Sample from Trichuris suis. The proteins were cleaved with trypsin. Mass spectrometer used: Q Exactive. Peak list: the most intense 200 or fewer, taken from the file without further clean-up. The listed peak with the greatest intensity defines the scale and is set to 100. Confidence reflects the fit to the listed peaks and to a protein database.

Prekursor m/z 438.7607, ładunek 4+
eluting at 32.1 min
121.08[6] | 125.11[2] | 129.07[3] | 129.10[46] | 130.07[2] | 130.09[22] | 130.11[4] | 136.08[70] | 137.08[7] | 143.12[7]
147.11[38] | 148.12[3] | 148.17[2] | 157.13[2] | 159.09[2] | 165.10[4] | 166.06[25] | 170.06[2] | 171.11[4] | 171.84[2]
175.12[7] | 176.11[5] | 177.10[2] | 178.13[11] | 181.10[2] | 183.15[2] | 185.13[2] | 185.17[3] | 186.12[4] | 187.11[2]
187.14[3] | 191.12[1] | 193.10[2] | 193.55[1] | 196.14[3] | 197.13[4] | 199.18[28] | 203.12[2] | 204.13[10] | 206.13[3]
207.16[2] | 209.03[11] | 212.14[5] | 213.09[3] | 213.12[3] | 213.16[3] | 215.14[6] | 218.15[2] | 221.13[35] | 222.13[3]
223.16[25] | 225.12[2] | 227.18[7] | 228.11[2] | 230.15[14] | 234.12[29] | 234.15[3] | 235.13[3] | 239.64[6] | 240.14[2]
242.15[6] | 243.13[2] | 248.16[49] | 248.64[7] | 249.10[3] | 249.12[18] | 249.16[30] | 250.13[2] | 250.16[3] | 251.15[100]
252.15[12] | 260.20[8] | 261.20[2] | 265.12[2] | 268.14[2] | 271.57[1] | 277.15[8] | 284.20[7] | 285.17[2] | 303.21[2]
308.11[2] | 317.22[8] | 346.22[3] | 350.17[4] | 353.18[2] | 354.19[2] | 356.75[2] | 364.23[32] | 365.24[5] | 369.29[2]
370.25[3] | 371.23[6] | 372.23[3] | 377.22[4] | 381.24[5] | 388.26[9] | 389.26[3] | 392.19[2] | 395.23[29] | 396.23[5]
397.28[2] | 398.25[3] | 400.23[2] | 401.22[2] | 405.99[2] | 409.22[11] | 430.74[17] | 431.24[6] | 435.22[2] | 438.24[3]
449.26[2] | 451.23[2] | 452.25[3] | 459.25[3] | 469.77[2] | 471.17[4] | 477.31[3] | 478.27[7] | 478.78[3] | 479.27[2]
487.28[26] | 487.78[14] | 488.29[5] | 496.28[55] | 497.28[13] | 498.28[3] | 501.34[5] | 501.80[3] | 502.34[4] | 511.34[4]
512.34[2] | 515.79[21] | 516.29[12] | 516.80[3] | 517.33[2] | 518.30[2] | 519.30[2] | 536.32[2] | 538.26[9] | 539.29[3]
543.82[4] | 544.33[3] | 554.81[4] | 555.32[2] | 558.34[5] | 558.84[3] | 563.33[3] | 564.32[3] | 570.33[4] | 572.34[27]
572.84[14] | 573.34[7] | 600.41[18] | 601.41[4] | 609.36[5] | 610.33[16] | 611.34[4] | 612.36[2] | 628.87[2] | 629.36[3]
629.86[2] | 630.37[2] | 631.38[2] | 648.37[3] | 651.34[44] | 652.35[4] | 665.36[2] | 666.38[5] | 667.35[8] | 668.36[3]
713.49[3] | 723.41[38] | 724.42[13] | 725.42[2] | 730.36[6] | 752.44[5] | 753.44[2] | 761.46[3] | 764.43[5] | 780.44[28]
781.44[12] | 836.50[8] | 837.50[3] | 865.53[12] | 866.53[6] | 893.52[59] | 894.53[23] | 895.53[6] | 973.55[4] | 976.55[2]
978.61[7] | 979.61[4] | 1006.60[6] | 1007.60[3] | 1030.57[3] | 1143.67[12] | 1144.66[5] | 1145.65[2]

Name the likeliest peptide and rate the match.
1) LHLIQRPDLGITFTK, 99%

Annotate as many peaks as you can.
- 129.10: y1-H2O
- 130.09: y1-NH3
- 130.11: y1-H2O iso1
- 147.11: y1
- 148.12: y1 iso1
- 223.16: a2
- 230.15: y2-H2O
- 239.64: y4-H2O++
- 240.14: y4-H2O++ iso1
- 248.16: y2
- 248.64: y4++
- 251.15: b2
- 252.15: b2 iso1
- 284.20: int(LGI)
- 346.22: b3-H2O
- 350.17: int(TFT)
- 364.23: b3
- 365.24: b3 iso1
- 377.22: y3-H2O
- 381.24: b6++
- 395.23: y3
- 396.23: y3 iso1
- 398.25: int(IQR)
- 477.31: b4
- 478.27: y4-H2O
- 479.27: y4-H2O iso1
- 487.28: b8++
- 496.28: y4
- 497.28: y4 iso1
- 498.28: y4 iso2
- 511.34: int(LIQR)
- 512.34: int(LIQR) iso1
- 543.82: b9++
- 544.33: b9++ iso1
- 563.33: b10-H2O++
- 572.34: b10++
- 572.84: b10++ iso1
- 573.34: b10++ iso2
- 609.36: y5
- 628.87: b11++
- 629.36: y11-H2O++
- 629.86: y11-H2O++ iso1
- 648.37: y6-H2O
- 666.38: y6
- 973.55: b8
- 1143.67: b10

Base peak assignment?
mz=251.15; ion=b2; description=the first 2 residues (LH), charge 1+

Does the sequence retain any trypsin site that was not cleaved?
The peptide contains none.

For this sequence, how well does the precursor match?
The theoretical value, m/z 438.7596, yields a relative error of +2.5 ppm.

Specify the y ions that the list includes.
y1, y2, y3, y4, y5 and y6.